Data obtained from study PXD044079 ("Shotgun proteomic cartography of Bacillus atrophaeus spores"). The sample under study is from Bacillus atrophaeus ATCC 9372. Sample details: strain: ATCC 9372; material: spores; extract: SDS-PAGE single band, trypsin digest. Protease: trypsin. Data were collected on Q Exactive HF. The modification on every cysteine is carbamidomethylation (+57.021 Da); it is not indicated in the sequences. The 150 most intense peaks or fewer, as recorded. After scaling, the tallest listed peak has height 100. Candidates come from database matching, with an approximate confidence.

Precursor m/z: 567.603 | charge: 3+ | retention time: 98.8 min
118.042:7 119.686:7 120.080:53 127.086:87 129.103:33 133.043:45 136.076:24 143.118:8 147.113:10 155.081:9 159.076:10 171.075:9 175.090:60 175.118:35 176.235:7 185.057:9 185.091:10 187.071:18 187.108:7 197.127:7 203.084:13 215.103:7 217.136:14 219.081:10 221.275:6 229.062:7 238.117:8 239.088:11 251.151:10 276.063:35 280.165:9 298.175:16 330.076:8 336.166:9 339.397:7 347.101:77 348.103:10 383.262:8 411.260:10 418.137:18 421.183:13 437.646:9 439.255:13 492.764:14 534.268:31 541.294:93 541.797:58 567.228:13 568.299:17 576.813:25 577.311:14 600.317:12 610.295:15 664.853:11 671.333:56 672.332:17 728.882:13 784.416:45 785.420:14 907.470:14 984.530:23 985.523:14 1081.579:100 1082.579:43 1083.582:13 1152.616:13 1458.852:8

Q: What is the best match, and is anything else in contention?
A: AMCDAAPSIIHLMDR, probability 0.99

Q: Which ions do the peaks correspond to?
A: y9 = 1081.579, y9++ = 541.294, internal CDA = 347.101, a2 = 175.090, y9++ iso1 = 541.797, y5 = 671.333, y6 = 784.416, immonium C(cam) = 133.043, y9 iso1 = 1082.579, y1 = 175.118, internal CD = 276.063, y4 = 534.268, y10++ = 576.813, y8 = 984.530, internal CDAA = 418.137, internal DA = 187.071, y5 iso1 = 672.332, internal PSI = 298.175, y8++ = 492.764, y6 iso1 = 785.420, y10++ iso1 = 577.311, b2 = 203.084, y3 = 421.183, y10 = 1152.616, y9 iso2 = 1083.582, internal CDA iso1 = 348.103, internal PS = 185.091, internal PSII = 411.260, internal DA-CO = 159.076, internal IH = 251.151, y5++ = 336.166, internal PSI-H2O = 280.165

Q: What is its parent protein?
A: succinate dehydrogenase (sdhA, A0ABM5M012), residues 84 to 98.